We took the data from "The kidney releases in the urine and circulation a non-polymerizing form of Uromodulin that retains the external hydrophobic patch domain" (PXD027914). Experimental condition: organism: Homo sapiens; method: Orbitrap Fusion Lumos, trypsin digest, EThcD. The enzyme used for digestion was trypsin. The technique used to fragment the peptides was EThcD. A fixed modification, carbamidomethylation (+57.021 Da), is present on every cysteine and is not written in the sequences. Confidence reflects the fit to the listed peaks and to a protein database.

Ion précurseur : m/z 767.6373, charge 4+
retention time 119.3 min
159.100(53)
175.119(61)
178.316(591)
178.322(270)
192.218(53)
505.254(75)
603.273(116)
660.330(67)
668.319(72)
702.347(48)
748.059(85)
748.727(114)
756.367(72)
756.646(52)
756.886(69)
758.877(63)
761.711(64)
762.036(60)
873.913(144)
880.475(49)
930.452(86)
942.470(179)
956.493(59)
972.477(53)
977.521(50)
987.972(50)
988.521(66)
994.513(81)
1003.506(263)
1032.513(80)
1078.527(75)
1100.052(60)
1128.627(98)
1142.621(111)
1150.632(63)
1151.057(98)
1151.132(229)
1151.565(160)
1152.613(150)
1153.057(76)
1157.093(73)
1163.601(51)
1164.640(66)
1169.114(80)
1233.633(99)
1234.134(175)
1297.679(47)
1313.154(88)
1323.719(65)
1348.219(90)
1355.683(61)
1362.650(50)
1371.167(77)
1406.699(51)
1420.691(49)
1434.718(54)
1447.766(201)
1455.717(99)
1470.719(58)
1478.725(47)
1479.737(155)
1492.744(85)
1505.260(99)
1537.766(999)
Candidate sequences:
1. LDNDQELQHWLHAELNKPLDPTDVAR (prob. 0.90)
Theoretical neutral mass: 3066.5159 Da; Precursor error: +1.4 ppm; Bonds covered: 7 of 25; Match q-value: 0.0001; Measured neutral mass: 3066.520 Da
Identified fragments: 175.119 is y1; 159.100 is z1; 1169.114 is z20 2+; 1233.633 is z21 2+; 603.273 is c5; 873.913 is c14 2+; 930.452 is c15 2+; 1100.052 is c18 2+; 1313.154 is c22 2+; 1455.717 is c25 2+; 1323.719 is z12+H; 1234.134 is z21 2+ 13C